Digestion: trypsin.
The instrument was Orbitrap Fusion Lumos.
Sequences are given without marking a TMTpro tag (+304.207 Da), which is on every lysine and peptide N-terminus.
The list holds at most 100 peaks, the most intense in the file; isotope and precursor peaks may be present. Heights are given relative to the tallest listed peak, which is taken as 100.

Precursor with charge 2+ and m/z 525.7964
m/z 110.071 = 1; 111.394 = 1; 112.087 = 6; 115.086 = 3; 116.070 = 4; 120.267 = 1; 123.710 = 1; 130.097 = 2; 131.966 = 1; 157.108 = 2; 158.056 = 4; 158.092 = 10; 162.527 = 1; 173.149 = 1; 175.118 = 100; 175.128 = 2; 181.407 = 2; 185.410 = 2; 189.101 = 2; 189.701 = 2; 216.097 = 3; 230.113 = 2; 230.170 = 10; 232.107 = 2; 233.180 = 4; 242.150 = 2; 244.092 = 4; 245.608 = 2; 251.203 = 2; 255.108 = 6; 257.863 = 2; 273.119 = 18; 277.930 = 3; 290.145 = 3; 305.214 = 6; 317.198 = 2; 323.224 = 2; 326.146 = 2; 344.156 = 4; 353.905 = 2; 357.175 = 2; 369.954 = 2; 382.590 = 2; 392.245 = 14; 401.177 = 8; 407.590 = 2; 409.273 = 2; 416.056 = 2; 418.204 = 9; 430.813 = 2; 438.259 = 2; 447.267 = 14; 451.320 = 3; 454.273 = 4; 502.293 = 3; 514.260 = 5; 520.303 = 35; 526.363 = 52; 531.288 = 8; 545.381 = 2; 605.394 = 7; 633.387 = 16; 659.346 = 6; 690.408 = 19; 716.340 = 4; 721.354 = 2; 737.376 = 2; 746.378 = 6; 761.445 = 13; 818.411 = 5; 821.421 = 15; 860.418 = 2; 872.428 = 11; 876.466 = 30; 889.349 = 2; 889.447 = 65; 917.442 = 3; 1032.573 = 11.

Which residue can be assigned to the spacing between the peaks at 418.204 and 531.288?
The distance between the peaks is 113.084, which fits the residue mass of leucine or isoleucine (L/I), 113.084.

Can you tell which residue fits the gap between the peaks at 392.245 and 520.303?
A gap of 128.058 fits glutamine (Q), residue mass 128.059.

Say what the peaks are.
175.118 (y1), 290.145 (y2), 418.204 (y4), 531.288 (y5), 659.346 (y6), 392.245 (b1), 520.303 (b2), 633.387 (b3), 690.408 (b4), 761.445 (b5), 876.466 (b6), 157.108 (y1-H2O), 158.092 (y1-NH3), 273.119 (y2-NH3), 344.156 (y3-NH3), 401.177 (y4-NH3), 514.260 (y5-NH3), 502.293 (b2-H2O), 605.394 (a3), 242.150 (int(QI)), 244.092 (int(GAD)), 357.175 (int(IGAD)), 112.087 (imm R-NH3), 305.214 (intact tag)

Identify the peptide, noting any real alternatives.
SQIGADR
Reliability: very strong, 98%